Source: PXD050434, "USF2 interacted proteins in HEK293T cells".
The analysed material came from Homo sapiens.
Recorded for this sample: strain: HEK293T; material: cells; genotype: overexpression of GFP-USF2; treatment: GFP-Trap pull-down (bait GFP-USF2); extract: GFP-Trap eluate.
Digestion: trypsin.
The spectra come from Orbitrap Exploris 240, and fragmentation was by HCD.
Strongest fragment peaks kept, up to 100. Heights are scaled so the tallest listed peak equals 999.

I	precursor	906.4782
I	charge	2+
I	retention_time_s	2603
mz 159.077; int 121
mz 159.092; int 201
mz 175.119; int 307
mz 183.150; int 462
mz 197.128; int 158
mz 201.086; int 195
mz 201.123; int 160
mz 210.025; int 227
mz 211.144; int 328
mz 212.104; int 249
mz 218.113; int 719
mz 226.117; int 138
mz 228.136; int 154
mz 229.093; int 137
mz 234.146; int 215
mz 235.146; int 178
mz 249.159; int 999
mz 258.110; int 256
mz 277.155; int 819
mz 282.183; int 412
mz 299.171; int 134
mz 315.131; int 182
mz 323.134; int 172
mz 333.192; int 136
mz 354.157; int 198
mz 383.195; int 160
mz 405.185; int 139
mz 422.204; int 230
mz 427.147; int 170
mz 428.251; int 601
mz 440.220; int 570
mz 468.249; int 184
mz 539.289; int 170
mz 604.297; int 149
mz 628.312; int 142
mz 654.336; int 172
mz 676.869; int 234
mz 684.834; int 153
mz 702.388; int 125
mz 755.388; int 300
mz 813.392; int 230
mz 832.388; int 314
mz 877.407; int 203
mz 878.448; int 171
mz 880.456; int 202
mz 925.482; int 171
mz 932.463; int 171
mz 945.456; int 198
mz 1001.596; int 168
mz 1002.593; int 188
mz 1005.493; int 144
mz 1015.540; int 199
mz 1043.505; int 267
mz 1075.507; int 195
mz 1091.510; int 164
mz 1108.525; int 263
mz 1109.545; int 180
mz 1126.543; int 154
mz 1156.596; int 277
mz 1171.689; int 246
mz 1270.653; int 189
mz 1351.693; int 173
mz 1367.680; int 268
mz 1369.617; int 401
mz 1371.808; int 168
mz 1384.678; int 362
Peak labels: y2 +AQ (218.113); y4 +PL (428.251); b2 +YL (277.155); b3 +Y (440.220); b4 +V (539.289); b8 (1043.505); b9 +I (1156.596); b10 +N (1270.653); b11 +N (1384.678); y2-NH3 (201.086); b3-H2O (422.204); b7-H2O (878.448); b11-NH3 (1367.680); a2 (249.159); PLA internal (282.183)
ID: YLYVDKNFINNPLAQ (confidence 90%)
Mods: none
Chemical formula: C85H126N20O24
Monoisotopic mass: 1810.9254 Da
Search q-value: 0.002
Protein: Myosin-9 (MYH9, P35579)
Taxon: Homo sapiens
Observed mass: 1810.942 Da